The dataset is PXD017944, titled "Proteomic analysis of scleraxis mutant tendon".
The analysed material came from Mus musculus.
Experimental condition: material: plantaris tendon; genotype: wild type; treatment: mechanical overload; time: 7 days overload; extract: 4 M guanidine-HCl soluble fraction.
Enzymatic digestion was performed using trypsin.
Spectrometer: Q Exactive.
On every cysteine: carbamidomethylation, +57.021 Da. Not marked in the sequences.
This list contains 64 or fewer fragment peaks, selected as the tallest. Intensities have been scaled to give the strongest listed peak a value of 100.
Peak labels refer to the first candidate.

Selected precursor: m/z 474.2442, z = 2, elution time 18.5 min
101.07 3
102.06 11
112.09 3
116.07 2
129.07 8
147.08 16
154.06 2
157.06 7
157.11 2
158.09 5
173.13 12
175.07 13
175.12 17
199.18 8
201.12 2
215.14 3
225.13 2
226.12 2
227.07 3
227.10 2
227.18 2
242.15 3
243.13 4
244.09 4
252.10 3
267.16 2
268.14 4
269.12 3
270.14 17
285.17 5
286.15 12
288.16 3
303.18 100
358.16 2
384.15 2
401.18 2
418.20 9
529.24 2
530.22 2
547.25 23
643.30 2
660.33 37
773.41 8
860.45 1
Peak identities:
101.07 imm(Q)
102.06 imm(E)
112.09 imm(R-NH3)
147.08 a2
157.06 b2-H2O
157.11 y1-H2O
158.09 y1-NH3
173.13 int(SI-CO)
175.07 b2
175.12 y1
199.18 int(IL-CO)
201.12 int(SI)
215.14 int(LE-CO)
227.18 int(IL)
243.13 int(LE)
244.09 int(DQ)
270.14 b3-H2O
285.17 y2-H2O
286.15 y2-NH3
288.16 b3
303.18 y2
358.16 int(LED)
401.18 y3-NH3
418.20 y3
529.24 y4-H2O
530.22 y4-NH3
547.25 y4
643.30 y5-NH3
660.33 y5
773.41 y6
860.45 y7
Candidates:
1) SSILEDQR | 99%
Modified residues: none; Molecular formula: C38H66N12O16; Mass error: +2.0 ppm; Bonds covered: 7 of 7; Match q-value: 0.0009; Protein: Fibrinogen beta chain (Fgb, Q8K0E8); Organism: Mus musculus; Measured neutral mass: 946.474 Da; Termini: one end was not made by the enzyme